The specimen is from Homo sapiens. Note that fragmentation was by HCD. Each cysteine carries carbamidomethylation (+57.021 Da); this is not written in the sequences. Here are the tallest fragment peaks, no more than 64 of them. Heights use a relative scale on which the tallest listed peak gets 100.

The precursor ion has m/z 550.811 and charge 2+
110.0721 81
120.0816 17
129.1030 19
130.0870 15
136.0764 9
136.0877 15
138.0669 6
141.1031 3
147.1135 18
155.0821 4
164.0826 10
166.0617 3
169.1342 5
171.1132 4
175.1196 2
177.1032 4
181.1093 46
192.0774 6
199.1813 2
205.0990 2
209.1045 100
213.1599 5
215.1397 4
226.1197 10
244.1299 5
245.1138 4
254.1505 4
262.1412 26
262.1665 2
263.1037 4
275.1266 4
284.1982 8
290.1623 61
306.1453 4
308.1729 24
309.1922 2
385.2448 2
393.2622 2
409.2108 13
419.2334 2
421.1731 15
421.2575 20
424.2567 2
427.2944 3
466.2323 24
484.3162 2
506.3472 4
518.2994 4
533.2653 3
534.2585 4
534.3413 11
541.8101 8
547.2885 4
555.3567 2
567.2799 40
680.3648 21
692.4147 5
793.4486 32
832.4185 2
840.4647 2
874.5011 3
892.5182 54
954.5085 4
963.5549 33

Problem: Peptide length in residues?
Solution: It contains 10 residues.

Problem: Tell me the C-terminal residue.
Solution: Lysine [K].

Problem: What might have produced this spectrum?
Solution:
1. HAVLITGFDK, almost certain, 99%

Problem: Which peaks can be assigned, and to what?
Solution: b2 (209.1045) | immonium H (110.0721) | b3-H2O (290.1623) | y8 (892.5182) | a2 (181.1093) | y5 (567.2799) | y9 (963.5549) | y7 (793.4486) | y2 (262.1412) | b3 (308.1729) | y4 (466.2323) | y6 (680.3648) | b4 (421.2575) | y1-H2O (129.1030) | y1 (147.1135) | immonium F (120.0816) | TGFD internal (421.1731) | y1-NH3 (130.0870) | y3 (409.2108) | b5 (534.3413) | AVL internal (284.1982) | precursor-H2O^2 (541.8101) | y2-H2O (244.1299) | b7 (692.4147) | VL internal (213.1599) | FD internal (263.1037) | IT internal (215.1397) | TGF internal (306.1453) | y2-NH3 (245.1138) | GF-CO internal (177.1032) | b9 (954.5085) | a5 (506.3472) | AV internal (171.1132) | y8-H2O (874.5011) | VLIT internal (427.2944) | ITGF internal (419.2334) | GF internal (205.0990) | LITG internal (385.2448) | b6-H2O^2 (309.1922) | a4 (393.2622)

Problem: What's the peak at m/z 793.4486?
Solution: m/z 793.4486: y7, the last 7 residues (LITGFDK), charge 1+.

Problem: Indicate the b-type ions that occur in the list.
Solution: b2, b3, b4, b5, b7 and b9.

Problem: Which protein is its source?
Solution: Cathepsin O (CTSO, P43234), residues 269 to 278.

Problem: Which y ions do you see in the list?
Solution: y1, y2, y3, y4, y5, y6, y7, y8 and y9.